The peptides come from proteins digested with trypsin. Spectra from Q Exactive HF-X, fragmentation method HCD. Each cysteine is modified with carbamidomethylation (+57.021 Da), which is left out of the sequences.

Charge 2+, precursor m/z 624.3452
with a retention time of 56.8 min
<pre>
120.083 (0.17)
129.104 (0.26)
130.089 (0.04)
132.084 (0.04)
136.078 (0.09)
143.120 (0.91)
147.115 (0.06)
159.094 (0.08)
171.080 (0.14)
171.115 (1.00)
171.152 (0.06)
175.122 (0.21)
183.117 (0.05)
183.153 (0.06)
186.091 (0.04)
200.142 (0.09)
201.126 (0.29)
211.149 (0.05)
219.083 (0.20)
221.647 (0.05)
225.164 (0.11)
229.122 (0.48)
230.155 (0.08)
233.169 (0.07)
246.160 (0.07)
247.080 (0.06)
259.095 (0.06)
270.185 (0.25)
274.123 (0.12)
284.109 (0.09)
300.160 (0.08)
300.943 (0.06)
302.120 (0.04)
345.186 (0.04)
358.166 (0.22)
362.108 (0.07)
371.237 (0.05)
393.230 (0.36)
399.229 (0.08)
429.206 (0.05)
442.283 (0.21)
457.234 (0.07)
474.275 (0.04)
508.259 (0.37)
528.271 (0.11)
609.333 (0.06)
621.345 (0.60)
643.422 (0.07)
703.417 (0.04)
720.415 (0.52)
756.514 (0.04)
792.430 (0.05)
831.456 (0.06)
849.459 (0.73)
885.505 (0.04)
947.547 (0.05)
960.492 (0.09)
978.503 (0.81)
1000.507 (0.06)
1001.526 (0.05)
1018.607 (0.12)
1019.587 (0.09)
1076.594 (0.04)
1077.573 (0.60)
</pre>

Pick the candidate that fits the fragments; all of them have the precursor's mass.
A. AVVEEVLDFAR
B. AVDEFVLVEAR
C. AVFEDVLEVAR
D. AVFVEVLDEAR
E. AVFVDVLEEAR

AVVEEVLDFAR, labeled A. Matched b and y ions stand at 13 for A, 5 for B, 5 for C, 4 for D and 4 for E.

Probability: 99%
Labelled peaks:
m/z 120.083: F immonium
m/z 143.120: a(2)
m/z 171.115: b(2)
m/z 175.122: y(1)
m/z 201.126: internal VE-CO
m/z 229.122: internal VE
m/z 246.160: y(2)
m/z 259.095: internal EE
m/z 270.185: b(3)
m/z 358.166: internal VEE
m/z 371.237: a(4)
m/z 393.230: y(3)
m/z 399.229: b(4)
m/z 457.234: internal VVEE
m/z 508.259: y(4)
m/z 528.271: b(5)
m/z 609.333: b(6)-H2O
m/z 621.345: y(5)
m/z 720.415: y(6)
m/z 849.459: y(7)
m/z 960.492: y(8)-H2O
m/z 978.503: y(8)
m/z 1077.573: y(9)